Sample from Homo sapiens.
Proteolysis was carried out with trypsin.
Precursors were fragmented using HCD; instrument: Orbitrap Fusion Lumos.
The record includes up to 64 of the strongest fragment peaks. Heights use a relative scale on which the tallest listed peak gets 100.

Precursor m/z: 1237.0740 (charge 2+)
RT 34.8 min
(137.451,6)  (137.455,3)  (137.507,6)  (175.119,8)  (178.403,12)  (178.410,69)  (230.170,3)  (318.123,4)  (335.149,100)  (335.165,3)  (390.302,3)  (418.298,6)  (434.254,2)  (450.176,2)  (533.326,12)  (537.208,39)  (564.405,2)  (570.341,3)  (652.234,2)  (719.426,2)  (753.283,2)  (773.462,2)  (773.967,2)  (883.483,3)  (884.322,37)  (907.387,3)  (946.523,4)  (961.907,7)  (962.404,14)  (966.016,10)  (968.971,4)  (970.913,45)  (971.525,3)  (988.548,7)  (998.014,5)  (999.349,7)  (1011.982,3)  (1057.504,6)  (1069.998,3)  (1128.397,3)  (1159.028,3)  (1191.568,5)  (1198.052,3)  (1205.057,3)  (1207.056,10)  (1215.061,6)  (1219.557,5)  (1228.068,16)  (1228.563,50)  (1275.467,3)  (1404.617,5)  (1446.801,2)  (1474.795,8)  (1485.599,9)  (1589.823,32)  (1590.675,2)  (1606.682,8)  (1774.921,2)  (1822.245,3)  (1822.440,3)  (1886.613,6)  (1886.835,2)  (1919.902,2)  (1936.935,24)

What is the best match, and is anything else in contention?
(tmtpro)-IDQGNRPLFEDMTDSDC(cam)R
Posterior probability: 99%
Alternatives: none found

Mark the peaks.
335.149 (y2); 1228.563 (prec-NH3^2+); 970.913 (y16^2+); 537.208 (y4); 884.322 (y7); 1589.823 (b11); 1936.935 (b14); 1228.068 (prec-H2O^2+); 962.404 (y16-NH3^2+); 533.326 (b2); 1485.599 (y12); 175.119 (y1); 1474.795 (b10); 999.349 (y8); 961.907 (y16-H2O^2+); 988.548 (b6); 418.298 (b1); 968.971 (b14^2+); 318.123 (y2-NH3); 1069.998 (b16^2+); 971.525 (b6-NH3); 1128.397 (y9); 1275.467 (y10); 390.302 (a1); 1446.801 (a10); 1919.902 (b14-NH3); 753.283 (y6); 450.176 (y3); 652.234 (y5)

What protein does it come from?
Interleukin-18 (IL18, Q14116), residues 58 to 75.

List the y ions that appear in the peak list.
y1, y2, y3, y4, y5, y6, y7, y8, y9, y10, y12 and y16.

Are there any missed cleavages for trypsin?
No.

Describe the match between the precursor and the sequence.
Computed m/z 1237.0740, giving 0.0 ppm error.